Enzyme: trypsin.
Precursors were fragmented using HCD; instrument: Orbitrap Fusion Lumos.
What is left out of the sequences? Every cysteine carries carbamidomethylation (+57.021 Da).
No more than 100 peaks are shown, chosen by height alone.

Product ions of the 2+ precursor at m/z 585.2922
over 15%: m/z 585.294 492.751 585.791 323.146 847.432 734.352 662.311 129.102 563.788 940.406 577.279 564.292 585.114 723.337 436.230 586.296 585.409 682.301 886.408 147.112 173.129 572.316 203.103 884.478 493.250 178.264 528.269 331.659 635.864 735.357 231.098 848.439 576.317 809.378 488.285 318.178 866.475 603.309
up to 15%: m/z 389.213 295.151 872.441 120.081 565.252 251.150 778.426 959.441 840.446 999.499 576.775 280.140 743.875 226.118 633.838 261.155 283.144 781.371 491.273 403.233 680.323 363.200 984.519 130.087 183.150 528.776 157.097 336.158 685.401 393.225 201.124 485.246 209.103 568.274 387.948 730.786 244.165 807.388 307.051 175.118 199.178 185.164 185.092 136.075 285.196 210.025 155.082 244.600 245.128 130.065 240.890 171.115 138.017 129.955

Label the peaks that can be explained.
129.102 y1-H2O, 130.087 y1-NH3, 147.112 y1, 261.155 y2, 295.151 a3, 318.178 y3, 323.146 b3, 389.213 y4, 436.230 b4, 488.285 y5, 492.751 y9++, 493.250 y9++ isotope, 528.269 y10++, 576.775 precursor-NH3++, 585.294 precursor++, 585.791 precursor++ isotope, 586.296 precursor++ 2nd isotope, 603.309 y6, 682.301 b6, 734.352 y7, 735.357 y7 isotope, 781.371 b7, 847.432 y8, 848.439 y8 isotope

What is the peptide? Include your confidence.
[+43.0058]-AAHLMDVAGNK
Assignment confidence: 0.90
Close rivals: -

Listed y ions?
y1, y2, y3, y4, y5, y6, y7, y8, y9 and y10.